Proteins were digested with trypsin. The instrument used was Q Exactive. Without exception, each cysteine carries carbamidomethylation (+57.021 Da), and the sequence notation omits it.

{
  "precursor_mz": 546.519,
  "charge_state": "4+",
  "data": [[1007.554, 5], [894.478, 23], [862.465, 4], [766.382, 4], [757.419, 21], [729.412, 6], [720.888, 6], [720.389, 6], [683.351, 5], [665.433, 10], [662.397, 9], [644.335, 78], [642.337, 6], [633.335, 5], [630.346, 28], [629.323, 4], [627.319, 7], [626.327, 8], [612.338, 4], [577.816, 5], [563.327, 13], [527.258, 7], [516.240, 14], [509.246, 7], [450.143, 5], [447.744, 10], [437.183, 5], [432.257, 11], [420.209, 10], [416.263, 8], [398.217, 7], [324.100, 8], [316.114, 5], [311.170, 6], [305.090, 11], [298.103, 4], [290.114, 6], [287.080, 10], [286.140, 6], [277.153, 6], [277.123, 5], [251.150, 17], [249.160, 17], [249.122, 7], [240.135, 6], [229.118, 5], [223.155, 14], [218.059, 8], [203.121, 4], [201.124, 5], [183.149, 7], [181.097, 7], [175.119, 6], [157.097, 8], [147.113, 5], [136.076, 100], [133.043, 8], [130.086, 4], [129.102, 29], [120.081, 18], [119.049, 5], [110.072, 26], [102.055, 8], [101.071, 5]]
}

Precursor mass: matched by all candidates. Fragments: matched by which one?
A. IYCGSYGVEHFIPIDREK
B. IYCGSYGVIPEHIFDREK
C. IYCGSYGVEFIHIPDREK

Answer: C
Matched fragment ions of the b and y series: 8 for A, 6 for B and 12 for C.

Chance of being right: 0.99
Labelled peaks:
136.076 Imm-Y
644.335 y5
129.102 y1-H2O
110.072 Imm-H
894.478 y7
757.419 y6
120.081 Imm-F
251.150 int IH
249.160 a2
223.155 int IH-CO
432.257 y3
305.090 int CGS
287.080 int CGS-H2O
447.744 y7^2
626.327 y5-H2O
102.055 Imm-E
157.097 int GV
218.059 int CG
133.043 Imm-C(cam)
324.100 int YC
398.217 int FIH
527.258 int EFIH
627.319 y5-NH3
277.153 b2
720.888 y12^2+i
642.337 y10^2
286.140 int GVE
720.389 y12^2
147.113 y1
683.351 y11-NH3^2
1007.554 y8
577.816 y9^2
633.335 y10-H2O^2
229.118 int VE
437.183 b3
201.124 int VE-CO
130.086 y1-NH3